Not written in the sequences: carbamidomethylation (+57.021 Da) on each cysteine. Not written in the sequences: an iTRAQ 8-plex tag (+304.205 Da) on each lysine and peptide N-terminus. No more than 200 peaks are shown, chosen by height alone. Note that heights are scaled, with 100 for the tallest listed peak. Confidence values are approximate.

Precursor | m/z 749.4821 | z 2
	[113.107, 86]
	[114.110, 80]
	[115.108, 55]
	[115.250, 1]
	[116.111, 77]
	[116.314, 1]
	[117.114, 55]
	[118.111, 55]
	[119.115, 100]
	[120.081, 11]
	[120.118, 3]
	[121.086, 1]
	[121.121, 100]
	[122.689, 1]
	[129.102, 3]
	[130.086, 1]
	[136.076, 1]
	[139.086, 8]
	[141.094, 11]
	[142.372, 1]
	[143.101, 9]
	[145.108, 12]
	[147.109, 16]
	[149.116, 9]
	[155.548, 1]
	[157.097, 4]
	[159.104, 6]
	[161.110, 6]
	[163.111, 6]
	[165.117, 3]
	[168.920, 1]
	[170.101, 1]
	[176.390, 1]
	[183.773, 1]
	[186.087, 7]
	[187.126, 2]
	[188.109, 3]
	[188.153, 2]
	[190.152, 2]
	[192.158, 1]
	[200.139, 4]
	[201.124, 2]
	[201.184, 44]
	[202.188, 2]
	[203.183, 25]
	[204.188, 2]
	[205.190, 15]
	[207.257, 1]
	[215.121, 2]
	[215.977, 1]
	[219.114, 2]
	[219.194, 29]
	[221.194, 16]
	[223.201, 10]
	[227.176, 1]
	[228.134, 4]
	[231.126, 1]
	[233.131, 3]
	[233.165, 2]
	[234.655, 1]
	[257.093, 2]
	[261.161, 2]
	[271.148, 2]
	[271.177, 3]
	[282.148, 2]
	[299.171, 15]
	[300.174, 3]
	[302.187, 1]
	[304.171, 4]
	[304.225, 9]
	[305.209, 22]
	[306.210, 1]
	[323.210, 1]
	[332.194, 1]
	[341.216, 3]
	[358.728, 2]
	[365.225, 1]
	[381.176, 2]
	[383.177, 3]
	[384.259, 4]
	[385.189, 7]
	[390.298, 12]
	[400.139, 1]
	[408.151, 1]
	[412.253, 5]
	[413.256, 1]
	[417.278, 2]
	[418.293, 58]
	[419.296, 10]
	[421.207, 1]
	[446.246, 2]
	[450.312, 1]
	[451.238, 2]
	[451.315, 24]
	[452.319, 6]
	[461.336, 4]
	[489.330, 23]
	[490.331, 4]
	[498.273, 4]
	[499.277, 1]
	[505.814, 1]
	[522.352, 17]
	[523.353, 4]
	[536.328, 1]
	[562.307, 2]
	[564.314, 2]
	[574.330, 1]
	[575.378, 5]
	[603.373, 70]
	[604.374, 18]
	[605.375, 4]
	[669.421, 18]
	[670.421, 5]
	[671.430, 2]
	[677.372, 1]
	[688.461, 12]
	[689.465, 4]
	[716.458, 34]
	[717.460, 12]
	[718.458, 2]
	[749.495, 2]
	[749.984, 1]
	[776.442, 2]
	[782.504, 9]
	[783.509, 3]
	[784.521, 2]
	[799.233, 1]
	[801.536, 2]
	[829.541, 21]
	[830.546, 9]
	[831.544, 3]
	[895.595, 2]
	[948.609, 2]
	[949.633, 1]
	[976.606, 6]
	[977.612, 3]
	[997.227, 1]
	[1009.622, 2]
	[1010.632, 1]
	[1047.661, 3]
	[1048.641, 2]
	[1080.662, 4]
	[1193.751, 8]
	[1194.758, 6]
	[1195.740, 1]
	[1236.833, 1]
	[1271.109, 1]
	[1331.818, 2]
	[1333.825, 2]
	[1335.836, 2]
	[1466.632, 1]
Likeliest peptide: LANILFAK
Chance of being right: 99%
Mods: only the fixed ones
Formula: C57[13C]14H120N16[15N]2O16
Calculated monoisotopic mass: 1496.9540 Da
Intensity explained: 73%
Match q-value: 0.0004
Source protein: Uncharacterized protein (PTTT1_LOCUS44806, A0A8J9TWB4)
Taxon: Phaeodactylum tricornutum
Neutral mass: 1496.950 Da
Stretches of unproven order: none
Fragment annotation: 113.107 reporter; 114.110 reporter; 115.108 reporter; 116.111 reporter; 117.114 reporter; 118.111 reporter; 119.115 reporter; 120.118 reporter; 121.121 reporter; 186.087 int. AN; 200.139 int. NI-CO; 227.176 int. IL; 228.134 int. NI; 299.171 int. ANI; 300.174 int. ANI isotope; 305.209 intact tag; 306.210 intact tag isotope; 332.194 int. LFA; 341.216 int. NIL; 390.298 a1; 412.253 int. ANIL; 413.256 int. ANIL isotope; 418.293 b1; 419.296 b1 isotope; 451.315 y1; 452.319 y1 isotope; 461.336 a2; 489.330 b2; 490.331 b2 isotope; 522.352 y2; 523.353 y2 isotope; 575.378 a3; 603.373 b3; 604.374 b3 isotope; 605.375 b3 2nd isotope; 669.421 y3; 670.421 y3 isotope; 671.430 y3 2nd isotope; 688.461 a4; 689.465 a4 isotope; 716.458 b4; 717.460 b4 isotope; 718.458 b4 2nd isotope; 782.504 y4; 783.509 y4 isotope; 829.541 b5; 830.546 b5 isotope; 831.544 b5 2nd isotope; 895.595 y5; 948.609 a6; 976.606 b6; 977.612 b6 isotope; 1009.622 y6; 1010.632 y6 isotope; 1080.662 y7

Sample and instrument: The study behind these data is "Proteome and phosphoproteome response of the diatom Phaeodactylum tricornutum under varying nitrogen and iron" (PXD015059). The origin of the sample is Phaeodactylum tricornutum. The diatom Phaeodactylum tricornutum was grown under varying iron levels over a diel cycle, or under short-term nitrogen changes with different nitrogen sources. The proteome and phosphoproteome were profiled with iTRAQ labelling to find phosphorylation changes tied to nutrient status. Enzymatic digestion was performed using trypsin. Spectra were acquired on LTQ Orbitrap Velos.